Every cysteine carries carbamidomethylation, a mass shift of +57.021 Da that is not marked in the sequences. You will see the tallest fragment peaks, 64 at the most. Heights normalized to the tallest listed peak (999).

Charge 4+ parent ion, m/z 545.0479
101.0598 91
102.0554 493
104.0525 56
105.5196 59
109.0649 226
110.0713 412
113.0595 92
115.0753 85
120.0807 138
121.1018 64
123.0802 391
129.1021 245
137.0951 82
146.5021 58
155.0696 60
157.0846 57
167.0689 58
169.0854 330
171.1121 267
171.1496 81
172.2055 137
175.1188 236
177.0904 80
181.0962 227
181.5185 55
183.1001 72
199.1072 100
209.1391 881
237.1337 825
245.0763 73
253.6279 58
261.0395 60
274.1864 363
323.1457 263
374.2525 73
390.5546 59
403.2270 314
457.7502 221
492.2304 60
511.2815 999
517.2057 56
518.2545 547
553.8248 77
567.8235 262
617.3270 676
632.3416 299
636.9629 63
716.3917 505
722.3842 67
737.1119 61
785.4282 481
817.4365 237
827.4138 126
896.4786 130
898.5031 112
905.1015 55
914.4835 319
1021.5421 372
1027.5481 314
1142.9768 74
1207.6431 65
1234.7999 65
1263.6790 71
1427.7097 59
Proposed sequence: HVPRAVFVDLEPTVVDEVR
Confidence: firm
Modified residues: none | Chemical formula: C98H157N27O29 | Monoisotopic mass: 2176.1641 Da | Mass error: -0.7 ppm | Share of listed intensity explained: 66% | Order taken from the database: H1-V2, P3-D9
Interpreted peaks: 102.0554 [imm E], 110.0713 [imm H], 120.0807 [imm F], 171.1121 [AV internal], 175.1188 [y1], 181.0962 [PT-H2O internal], 199.1072 [PT internal], 209.1391 [a2], 237.1337 [b2], 245.0763 [DE internal], 274.1864 [y2], 403.2270 [y3], 457.7502 [y8(2+)], 511.2815 [b9(2+)], 518.2545 [y4], 567.8235 [b10(2+)], 617.3270 [y5], 632.3416 [b11(2+)], 716.3917 [y6], 722.3842 [b13-H2O(2+)], 817.4365 [y7], 896.4786 [y8-H2O], 914.4835 [y8], 1021.5421 [b9], 1263.6790 [b11]

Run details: In terms of species, the sample is from Homo sapiens. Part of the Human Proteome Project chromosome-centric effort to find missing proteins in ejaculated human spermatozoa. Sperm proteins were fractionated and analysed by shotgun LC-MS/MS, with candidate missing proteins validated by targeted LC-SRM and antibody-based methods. Sample details: material: ejaculated spermatozoa. The digestion used trypsin. The technique used to fragment the peptides was HCD.